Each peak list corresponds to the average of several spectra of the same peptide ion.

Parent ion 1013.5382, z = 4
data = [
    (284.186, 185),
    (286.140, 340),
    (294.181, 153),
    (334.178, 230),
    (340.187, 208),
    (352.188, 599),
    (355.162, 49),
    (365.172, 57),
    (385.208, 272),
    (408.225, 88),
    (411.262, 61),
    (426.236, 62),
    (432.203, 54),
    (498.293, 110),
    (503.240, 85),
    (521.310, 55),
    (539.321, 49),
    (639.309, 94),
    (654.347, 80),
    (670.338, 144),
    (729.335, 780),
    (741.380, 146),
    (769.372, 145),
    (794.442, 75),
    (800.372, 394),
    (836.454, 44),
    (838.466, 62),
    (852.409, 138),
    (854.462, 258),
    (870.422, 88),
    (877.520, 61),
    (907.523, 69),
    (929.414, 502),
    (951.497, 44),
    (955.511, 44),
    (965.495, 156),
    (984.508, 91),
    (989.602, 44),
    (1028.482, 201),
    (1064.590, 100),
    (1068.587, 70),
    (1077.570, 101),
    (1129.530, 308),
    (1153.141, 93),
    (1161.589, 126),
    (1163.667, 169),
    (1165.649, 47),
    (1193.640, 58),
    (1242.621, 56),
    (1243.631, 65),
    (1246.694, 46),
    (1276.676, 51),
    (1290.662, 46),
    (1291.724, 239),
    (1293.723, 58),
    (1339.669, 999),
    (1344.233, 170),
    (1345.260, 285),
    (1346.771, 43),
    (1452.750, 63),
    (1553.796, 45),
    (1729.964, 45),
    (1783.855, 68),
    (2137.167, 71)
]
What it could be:
  DVAVLN[Deamidated]QLPLVQPEIVPVGATIDDTLPITVEAPEAC[Carbamidomethyl]PR, 98%
Modified residues: deamidation on N6 and carbamidomethylation on C36; Monoisotopic mass: 4050.1235 Da; Source protein: Phenylalanine--tRNA ligase beta subunit (pheT, P07395)
Annotated peaks: 286.140 b3, 340.187 internal PEI, 355.162 internal QPE, 365.172 y6²⁺, 385.208 b4, 411.262 internal PITV, 426.236 internal PVGAT, 432.203 y3, 498.293 b5, 503.240 y4, 539.321 internal PVGATI, 670.338 y12²⁺, 729.335 y6, 741.380 b7, 800.372 y7, 836.454 b8-H2O, 854.462 b8, 929.414 y8, 1028.482 y9, 1064.590 b10, 1129.530 y10, 1161.589 y22²⁺, 1163.667 b11, 1242.621 y11, 1243.631 y11 13C, 1291.724 b12, 1339.669 y12, 1452.750 y13, 1553.796 y14, 1729.964 b16, 1783.855 y16

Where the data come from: The sample was sourced from Escherichia coli. Tandem mass spectra were obtained by HCD.